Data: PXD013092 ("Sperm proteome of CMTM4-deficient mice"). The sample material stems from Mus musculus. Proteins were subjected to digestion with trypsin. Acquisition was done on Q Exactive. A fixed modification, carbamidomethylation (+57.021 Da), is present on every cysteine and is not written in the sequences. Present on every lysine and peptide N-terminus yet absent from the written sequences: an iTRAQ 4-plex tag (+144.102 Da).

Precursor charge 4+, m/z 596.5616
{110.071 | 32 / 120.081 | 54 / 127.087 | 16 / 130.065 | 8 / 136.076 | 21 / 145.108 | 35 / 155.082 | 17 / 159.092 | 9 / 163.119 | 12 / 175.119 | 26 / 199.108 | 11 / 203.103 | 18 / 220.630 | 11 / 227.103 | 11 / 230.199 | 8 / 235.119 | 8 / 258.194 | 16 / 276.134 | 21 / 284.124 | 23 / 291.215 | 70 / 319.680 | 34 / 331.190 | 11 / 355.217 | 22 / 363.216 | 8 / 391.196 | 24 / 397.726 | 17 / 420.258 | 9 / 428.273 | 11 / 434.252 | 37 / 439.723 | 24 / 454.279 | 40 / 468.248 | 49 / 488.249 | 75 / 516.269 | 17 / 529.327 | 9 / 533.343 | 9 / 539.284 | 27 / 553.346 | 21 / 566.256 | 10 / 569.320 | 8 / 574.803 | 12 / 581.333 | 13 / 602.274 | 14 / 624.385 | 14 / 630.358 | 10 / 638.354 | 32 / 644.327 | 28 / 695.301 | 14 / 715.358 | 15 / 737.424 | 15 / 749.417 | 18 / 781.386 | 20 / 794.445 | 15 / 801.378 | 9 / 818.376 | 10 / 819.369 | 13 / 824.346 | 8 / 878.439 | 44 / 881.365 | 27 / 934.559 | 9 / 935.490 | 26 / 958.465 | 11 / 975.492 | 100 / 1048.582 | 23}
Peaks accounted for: 175.119 -> y1 +R, 516.269 -> y4 +GFH, 644.327 -> y5 +Q, 781.386 -> y6 +H, 391.196 -> y6^2, 878.439 -> y7 +P, 439.723 -> y7^2, 975.492 -> y8 +P, 488.249 -> y8^2, 331.190 -> b1 +W, 468.248 -> b2 +H, 581.333 -> b3 +L, 638.354 -> b4 +G, 319.680 -> b4^2, 737.424 -> b5 +V, 794.445 -> b6 +G, 397.726 -> b6^2, 539.284 -> b9^2 +PEG, 574.803 -> b10^2 +A, 958.465 -> y8-17, 127.087 -> internal-GP-28, 155.082 -> internal-GP, 199.108 -> internal-PE-28, 227.103 -> internal-PE, 235.119 -> internal-PH, 276.134 -> internal-GAF, 284.124 -> internal-GPE, 110.071 -> H immonium, 120.081 -> F immonium, 159.092 -> W immonium, 145.108 -> cleaved tag
What it could be: {"WHLGVGPEGAFLPPHQGFHR": "99%"}
Modifications: only the fixed ones
Elemental formula: C110[13C]3H159N32[15N]O25
Calculated mass: 2382.2256 Da
Mass error: -3.5 ppm
Intensity explained: 60%
Bonds covered: 14 of 19
Observed mass: 2382.217 Da